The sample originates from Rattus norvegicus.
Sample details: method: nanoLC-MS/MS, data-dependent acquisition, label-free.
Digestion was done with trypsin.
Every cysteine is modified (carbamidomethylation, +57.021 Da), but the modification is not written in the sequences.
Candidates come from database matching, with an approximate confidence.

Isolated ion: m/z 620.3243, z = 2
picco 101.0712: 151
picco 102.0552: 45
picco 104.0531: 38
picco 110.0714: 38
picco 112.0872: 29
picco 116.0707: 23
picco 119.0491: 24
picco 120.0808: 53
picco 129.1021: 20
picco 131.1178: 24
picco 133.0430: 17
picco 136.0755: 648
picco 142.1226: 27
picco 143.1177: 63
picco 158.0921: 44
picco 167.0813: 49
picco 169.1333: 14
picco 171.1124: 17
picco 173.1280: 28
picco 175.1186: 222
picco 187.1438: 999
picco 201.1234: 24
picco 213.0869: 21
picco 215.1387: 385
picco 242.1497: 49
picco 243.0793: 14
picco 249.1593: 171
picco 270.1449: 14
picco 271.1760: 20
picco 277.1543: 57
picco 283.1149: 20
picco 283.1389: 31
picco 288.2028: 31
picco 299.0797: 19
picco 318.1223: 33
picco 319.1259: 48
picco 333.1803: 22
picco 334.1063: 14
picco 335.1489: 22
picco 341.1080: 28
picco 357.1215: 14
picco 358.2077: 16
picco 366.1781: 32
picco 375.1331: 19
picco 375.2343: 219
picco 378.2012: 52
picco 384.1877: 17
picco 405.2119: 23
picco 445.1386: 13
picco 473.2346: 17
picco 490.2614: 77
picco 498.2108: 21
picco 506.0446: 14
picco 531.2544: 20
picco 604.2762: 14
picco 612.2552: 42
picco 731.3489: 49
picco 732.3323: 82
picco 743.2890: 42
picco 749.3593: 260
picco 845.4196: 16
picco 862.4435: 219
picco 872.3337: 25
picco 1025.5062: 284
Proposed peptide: TLYLQMDSLR
Confidence in the match: firm, 99%
PTMs: none | Formula: C54H90N14O17S | Share of listed intensity explained: 83% | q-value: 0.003 | Termini: one end was not made by the enzyme
Annotated peaks: 101.0712 -> Imm-Q; 104.0531 -> Imm-M; 112.0872 -> Imm-R-NH3; 136.0755 -> Imm-Y; 158.0921 -> y1-NH3; 173.1280 -> int. SL-CO; 175.1186 -> y1; 187.1438 -> a2; 201.1234 -> int. SL; 215.1387 -> b2; 242.1497 -> int. LQ; 249.1593 -> int. LY-CO; 271.1760 -> y2-NH3; 277.1543 -> int. LY; 288.2028 -> y2; 334.1063 -> int. MDS; 358.2077 -> y3-NH3; 366.1781 -> y6-H2O++; 375.1331 -> int. QMD; 375.2343 -> y3; 378.2012 -> b3; 405.2119 -> int. YLQ; 473.2346 -> y4-NH3; 490.2614 -> y4; 604.2762 -> y5-NH3; 731.3489 -> y6-H2O; 732.3323 -> y6-NH3; 749.3593 -> y6; 845.4196 -> y7-NH3; 862.4435 -> y7; 1025.5062 -> y8